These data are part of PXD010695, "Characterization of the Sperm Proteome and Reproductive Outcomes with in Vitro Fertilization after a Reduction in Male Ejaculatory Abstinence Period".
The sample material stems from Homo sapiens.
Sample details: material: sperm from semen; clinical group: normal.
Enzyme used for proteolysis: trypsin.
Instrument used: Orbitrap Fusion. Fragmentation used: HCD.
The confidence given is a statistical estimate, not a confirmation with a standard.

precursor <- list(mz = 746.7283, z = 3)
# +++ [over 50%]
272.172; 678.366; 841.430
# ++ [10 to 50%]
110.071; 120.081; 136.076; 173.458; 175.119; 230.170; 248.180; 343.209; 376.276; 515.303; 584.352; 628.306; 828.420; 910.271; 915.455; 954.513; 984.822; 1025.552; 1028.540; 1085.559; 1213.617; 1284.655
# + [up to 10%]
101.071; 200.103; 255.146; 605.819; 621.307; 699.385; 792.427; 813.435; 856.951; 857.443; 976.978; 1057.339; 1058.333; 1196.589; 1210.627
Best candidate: (tmt)-VADYYIAQGLSEDQLAPR, probability 99%
Bond coverage: 14 of 17; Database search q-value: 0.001; Protein's organism: Homo sapiens; Neutral mass: 2237.163 Da; Specificity: one end was not made by the enzyme; Residues whose order the peaks leave open: V1-D3, Q14-L15
Peaks accounted for: {"y1": 175.12, "y2": 272.17, "y3": 343.21, "y5": 584.35, "y6": 699.39, "y7": 828.42, "y8": 915.46, "y9": 1028.54, "y10": 1085.56, "y11": 1213.62, "y12": 1284.66, "b3": 515.30, "b4": 678.37, "b5": 841.43, "b6": 954.51, "b7": 1025.55, "b9": 1210.63, "y2-NH3": 255.15, "y11-NH3": 1196.59, "a5": 813.44, "int AQ": 200.10, "Q immonium": 101.07, "Y immonium": 136.08, "intact tag": 230.17}